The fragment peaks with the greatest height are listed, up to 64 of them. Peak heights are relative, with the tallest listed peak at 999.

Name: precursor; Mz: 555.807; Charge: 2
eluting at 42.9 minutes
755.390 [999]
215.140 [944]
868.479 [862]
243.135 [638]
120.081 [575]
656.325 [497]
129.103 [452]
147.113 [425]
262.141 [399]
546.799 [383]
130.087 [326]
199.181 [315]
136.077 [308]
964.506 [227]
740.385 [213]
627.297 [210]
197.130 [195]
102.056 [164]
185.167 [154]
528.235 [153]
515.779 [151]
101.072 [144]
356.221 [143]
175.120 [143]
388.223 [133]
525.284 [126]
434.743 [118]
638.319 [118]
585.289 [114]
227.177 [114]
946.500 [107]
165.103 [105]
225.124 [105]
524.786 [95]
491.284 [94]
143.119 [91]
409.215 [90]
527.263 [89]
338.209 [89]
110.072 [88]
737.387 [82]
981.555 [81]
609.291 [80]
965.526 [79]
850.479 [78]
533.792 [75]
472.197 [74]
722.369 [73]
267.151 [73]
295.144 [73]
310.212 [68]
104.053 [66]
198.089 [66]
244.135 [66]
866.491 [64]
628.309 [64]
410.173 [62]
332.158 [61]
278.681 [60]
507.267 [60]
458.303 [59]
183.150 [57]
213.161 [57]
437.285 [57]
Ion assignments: 102.056 a1 | 129.103 y1-H2O | 130.087 y1-NH3 | 147.113 y1 | 185.167 internal-IV-CO | 199.181 internal-LI-CO | 213.161 internal-IV | 215.140 a2 | 225.124 b2-H2O | 227.177 internal-LI | 243.135 b2 | 338.209 b3-H2O | 356.221 b3 | 434.743 y8++ | 472.197 y4 | 491.284 y9++ | 546.799 precursor-H2O++ | 585.289 y5 | 638.319 y6-H2O | 656.325 y6 | 737.387 y7-H2O | 755.390 y7 | 850.479 y8-H2O | 868.479 y8 | 946.500 b9-H2O | 964.506 b9 | 981.555 y9
Possible peptides:
#1 ELIVAITSDK with a sodium ion in place of a proton (+21.982 Da) (unlocalised) (0.90)
Source protein: ATP synthase subunit gamma, mitochondrial (ATP3, P38077); Protein positions: 105-114; Protein's organism: Saccharomyces cerevisiae; Precursor neutral mass: 1109.599 Da

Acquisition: The biological source of the sample is Saccharomyces cerevisiae. Sample conditions: material: mitochondria; genotype: fmp40 deletion; method: Orbitrap Exploris 480, DDA positive mode. Protease for the digest: trypsin. Peptide fragmentation: HCD.